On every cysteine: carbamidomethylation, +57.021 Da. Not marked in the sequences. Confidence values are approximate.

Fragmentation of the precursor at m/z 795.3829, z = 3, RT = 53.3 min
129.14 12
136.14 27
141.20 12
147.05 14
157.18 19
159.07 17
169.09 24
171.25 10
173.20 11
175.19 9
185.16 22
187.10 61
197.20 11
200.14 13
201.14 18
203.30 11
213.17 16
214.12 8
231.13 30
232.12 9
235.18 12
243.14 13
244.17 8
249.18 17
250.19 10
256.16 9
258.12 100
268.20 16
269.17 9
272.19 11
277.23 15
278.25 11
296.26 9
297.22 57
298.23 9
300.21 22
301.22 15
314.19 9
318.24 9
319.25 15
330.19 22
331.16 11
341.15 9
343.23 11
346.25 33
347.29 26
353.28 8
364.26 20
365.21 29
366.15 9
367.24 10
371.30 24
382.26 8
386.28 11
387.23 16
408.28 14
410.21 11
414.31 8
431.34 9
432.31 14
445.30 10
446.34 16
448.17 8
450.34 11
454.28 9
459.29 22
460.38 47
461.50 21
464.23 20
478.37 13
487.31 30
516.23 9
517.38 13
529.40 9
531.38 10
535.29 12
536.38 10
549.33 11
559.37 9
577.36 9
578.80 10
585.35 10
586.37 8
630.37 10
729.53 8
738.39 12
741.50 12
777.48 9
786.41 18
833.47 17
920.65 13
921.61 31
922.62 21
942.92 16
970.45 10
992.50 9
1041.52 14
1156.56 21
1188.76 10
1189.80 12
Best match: DAAIEPAQIGYVN[Deamidated]AHGTSTPAGDK
ID confidence: 0.98
Modified residues: deamidation on N13
Elemental formula: C102H158N28O38
Calculated monoisotopic mass: 2383.1292 Da
Explained intensity: 27%
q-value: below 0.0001
Observed mass: 2383.127 Da
Order not fixed by the main ion series: D1-A2, P6-I9, G10-V12, G16-T19, P20-A21, G22-D23
Assigned peaks: y1-H2O (129.14); Y immonium (136.14); y1 (147.05); a2 (159.07); b2-H2O (169.09); b2 (187.10); b3 (258.12); y3 (319.25); a4 (343.23); b4 (371.30); y5 (487.31); y12^2 (578.80); y15^2 (738.39); y9 (833.47); y19^2 (942.92); y10 (970.45); y11 (1041.52); y12 (1156.56)

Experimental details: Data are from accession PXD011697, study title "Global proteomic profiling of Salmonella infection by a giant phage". Experimental condition: organism: Salmonella enterica serovar Typhimurium; material: cells; medium: M9CA medium with glucose. The digesting enzyme was trypsin. Instrument | Orbitrap Fusion Lumos. Fragment m/z values are accurate only to about 0.5.